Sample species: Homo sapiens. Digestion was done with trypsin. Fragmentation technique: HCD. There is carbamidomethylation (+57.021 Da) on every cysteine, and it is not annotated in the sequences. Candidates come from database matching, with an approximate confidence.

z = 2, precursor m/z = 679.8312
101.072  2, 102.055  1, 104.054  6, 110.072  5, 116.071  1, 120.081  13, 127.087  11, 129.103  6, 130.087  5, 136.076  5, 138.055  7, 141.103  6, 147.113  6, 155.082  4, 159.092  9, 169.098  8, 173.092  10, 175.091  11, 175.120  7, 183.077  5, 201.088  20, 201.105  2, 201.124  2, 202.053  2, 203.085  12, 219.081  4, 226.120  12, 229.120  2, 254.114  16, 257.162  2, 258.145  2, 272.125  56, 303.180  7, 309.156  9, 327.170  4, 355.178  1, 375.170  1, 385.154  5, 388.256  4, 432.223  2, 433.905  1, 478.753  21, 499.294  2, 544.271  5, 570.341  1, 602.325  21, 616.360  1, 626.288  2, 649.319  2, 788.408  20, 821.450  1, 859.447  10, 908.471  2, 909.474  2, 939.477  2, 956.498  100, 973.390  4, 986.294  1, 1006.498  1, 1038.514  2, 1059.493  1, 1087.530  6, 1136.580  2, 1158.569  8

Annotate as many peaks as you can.
y1 +R 175.120, y2 +Q 303.180, y3 +E 432.223, y5 +GL 602.325, y6 +W 788.408, y7 +A 859.447, y8 +P 956.498, y8^2 478.753, y9 +M 1087.530, y9^2 544.271, y10 +A 1158.569, b2 +EA 201.088, b3 +A 272.125, y8-NH3 939.477, b2-H2O 183.077, b3-H2O 254.114, b4-H2O 385.154, a1 102.055, a2 173.092, PA-CO internal 141.103, PA internal 169.098, AM-CO internal 175.091, AM internal 203.085, PAW internal 355.178, Imm-Q 101.072, Imm-M 104.054, Imm-W 159.092

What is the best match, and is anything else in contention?
1. EAAMPAWGLEQR (very strong, 99%)

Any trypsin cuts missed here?
None present.

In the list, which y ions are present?
y1, y2, y3, y5, y6, y7, y8, y9 and y10.

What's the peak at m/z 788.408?
The signal at m/z 788.408 corresponds to y6, namely the last 6 residues (WGLEQR), charge 1+.